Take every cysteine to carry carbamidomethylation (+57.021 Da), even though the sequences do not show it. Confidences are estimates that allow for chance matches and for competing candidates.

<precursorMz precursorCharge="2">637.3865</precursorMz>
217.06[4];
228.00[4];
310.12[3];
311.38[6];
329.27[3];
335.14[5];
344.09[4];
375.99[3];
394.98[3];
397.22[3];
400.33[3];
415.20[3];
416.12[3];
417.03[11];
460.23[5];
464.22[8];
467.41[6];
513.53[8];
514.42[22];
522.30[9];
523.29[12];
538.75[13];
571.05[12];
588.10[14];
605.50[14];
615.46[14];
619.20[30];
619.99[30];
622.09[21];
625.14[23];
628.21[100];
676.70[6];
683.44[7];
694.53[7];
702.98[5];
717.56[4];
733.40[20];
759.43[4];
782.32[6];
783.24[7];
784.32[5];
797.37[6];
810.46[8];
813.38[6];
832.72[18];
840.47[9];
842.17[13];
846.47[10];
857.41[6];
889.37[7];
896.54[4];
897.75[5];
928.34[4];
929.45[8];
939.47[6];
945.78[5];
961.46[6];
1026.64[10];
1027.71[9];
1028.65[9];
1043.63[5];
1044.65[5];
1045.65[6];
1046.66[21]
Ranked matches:
* VQTVLGLVEPSK(+4.03) [high, 99%]
Mods: a SILAC label on K12
Calculated mass: 1272.7591 Da
Explained intensity: 35%
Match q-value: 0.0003
Taxon: Homo sapiens
Order not shown by the fragments: G6-V8, P10-K12
Peaks accounted for:
628.21 precursor-H2O²⁺
1046.66 y(10)
733.40 y(7)
588.10 y(11)²⁺
523.29 b(5)-H2O
846.47 y(8)
1028.65 y(10)-H2O
810.46 b(8)
464.22 y(4)
683.44 a(7)
939.47 b(9)
335.14 y(3)
228.00 b(2)
400.33 a(4)
329.27 b(3)

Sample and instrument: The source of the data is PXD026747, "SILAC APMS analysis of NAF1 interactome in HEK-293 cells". In terms of species, the sample is from Homo sapiens. Sample details: strain: Flp-In T-REx 293; material: cells; time: 3 h induction. The digestion used trypsin. Recorded on LTQ Orbitrap Elite. Low-resolution MS/MS; allow 0.5 m/z on fragment masses.